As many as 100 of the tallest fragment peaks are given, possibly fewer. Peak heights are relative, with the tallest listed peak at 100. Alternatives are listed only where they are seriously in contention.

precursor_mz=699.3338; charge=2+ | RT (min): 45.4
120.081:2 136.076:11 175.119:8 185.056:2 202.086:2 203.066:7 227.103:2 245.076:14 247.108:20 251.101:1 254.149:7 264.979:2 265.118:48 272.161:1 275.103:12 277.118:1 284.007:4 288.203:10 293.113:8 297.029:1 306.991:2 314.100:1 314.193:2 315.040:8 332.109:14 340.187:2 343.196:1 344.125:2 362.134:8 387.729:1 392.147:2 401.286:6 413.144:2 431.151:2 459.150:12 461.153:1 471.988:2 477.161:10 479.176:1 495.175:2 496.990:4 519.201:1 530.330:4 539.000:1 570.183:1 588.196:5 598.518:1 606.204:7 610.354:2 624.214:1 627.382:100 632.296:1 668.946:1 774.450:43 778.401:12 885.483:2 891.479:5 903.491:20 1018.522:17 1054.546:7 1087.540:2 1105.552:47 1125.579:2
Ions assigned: 175.119 -> y1 +R, 288.203 -> y2 +L, 401.286 -> y3 +I, 530.330 -> y4 +E, 627.382 -> y5 +P, 314.193 -> y5++, 774.450 -> y6 +F, 387.729 -> y6++, 903.491 -> y7 +Q(+0.98), 1018.522 -> y8 +D, 1105.552 -> y9 +S, 293.113 -> b2 +EY, 495.175 -> b4 +SD, 624.214 -> b5 +Q(+0.98), 610.354 -> y5-NH3, 885.483 -> y7-H2O, 1087.540 -> y9-H2O, 275.103 -> b2-H2O, 362.134 -> b3-H2O, 477.161 -> b4-H2O, 606.204 -> b5-H2O, 265.118 -> a2, 185.056 -> internal SD-H2O, 203.066 -> internal SD, 227.103 -> internal PE, 245.076 -> internal DQ(+0.98), 251.101 -> internal YS, 277.118 -> internal Q(+0.98)F, 314.100 -> internal SDQ(+0.98)-H2O, 332.109 -> internal SDQ(+0.98), 340.187 -> internal PEI, 392.147 -> internal DQ(+0.98)F, 479.176 -> internal SDQ(+0.98)F, 120.081 -> F immonium, 136.076 -> Y immonium
Call: EYSDQ(+0.98)FPEILR - 99%
PTMs: deamidation on Q5
Chemical formula: C63H92N14O22
Monoisotopic mass: 1396.6511 Da
Error: +1.4 ppm
Intensity explained: 79%
Bonds covered: 9 of 10
Protein: Melanoma-associated antigen E2 (MAGEE2, Q8TD90)
Neutral mass: 1396.653 Da
Order taken from the database: E1-Y2

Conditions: In terms of species, the sample is from Homo sapiens. The digestion used trypsin. Fragmentation by HCD.